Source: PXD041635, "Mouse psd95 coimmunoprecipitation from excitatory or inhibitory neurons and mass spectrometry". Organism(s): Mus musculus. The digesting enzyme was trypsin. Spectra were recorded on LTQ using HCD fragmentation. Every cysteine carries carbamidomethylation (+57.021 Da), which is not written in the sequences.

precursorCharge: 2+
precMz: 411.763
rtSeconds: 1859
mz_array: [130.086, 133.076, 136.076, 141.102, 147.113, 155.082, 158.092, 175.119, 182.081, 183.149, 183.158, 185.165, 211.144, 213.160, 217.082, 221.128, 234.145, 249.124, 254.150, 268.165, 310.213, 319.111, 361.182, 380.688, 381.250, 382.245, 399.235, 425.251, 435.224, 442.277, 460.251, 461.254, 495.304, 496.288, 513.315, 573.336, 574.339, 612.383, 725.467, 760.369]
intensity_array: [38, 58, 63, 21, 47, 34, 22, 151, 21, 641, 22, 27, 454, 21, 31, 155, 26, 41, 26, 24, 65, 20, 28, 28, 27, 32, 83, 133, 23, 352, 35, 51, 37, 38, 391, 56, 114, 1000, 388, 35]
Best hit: PLVAPGIR 0.85; LPVPLQR 0.10
Different peptides fit this precursor.
Formula: C38H67N11O9
Calculated mass: 821.5123 Da
Bond coverage: 5 of 7
Neutral mass: 821.511 Da
Order not shown by the fragments: P5-I7
Peak identities for the first candidate: internal PG (155.08), y1-NH3 (158.09), y1 (175.12), a2 (183.15), internal LV-CO (185.17), b2 (211.14), internal LV (213.16), internal VAP (268.17), b3 (310.21), b4 (381.25), y4-NH3 (425.25), y4 (442.28), y5-NH3 (496.29), y5 (513.32), y6 (612.38), y7 (725.47)